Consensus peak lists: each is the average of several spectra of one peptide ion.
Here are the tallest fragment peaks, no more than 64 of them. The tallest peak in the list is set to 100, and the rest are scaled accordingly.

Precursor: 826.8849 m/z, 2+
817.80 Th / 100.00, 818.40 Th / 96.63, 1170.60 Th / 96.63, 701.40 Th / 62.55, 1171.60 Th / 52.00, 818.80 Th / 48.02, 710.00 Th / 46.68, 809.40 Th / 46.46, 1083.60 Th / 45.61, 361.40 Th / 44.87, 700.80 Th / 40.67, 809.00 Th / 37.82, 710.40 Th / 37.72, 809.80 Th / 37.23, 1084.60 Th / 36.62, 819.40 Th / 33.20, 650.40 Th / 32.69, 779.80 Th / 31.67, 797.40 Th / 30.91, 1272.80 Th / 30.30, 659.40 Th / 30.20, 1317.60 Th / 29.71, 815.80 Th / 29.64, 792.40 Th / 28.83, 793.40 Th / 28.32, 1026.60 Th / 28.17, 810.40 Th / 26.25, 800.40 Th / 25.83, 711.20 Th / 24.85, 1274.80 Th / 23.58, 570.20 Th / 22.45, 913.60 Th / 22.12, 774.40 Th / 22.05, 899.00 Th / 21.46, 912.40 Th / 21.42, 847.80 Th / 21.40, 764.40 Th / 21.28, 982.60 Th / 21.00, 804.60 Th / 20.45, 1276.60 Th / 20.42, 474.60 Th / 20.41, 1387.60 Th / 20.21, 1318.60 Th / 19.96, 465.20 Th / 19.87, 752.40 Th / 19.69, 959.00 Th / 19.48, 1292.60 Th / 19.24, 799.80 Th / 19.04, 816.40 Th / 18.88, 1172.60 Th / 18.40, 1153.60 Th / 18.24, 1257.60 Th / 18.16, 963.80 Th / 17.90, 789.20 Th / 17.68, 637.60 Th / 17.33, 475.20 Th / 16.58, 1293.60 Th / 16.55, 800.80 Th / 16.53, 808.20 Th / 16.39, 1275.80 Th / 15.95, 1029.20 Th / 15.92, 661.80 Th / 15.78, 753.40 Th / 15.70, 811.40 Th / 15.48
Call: SFTFSGNC[+57.0215]DYILTK
Reliability: almost certain, 99%
Theoretical neutral mass: 1651.7552 Da; Explained intensity: 38%; Bonds covered: 10 of 13
Interpreted peaks:
y3 361.40
b4-H2O 465.20
y4 474.60
b5 570.20
y5 637.60
y11^2 659.40
y12^2 710.00
y6 752.40
prec-H2O^2 817.80
y7 912.40
y8 1026.60
y9 1083.60
y9+i 1084.60
y10-NH3 1153.60
y10 1170.60
y10+i 1171.60
b11 1292.60
b11+i 1293.60
y11 1317.60
y11+i 1318.60
b12-H2O 1387.60

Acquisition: Species sampled: Danio rerio. Fragmentation used: CID. Fragment m/z values are accurate only to about 0.5.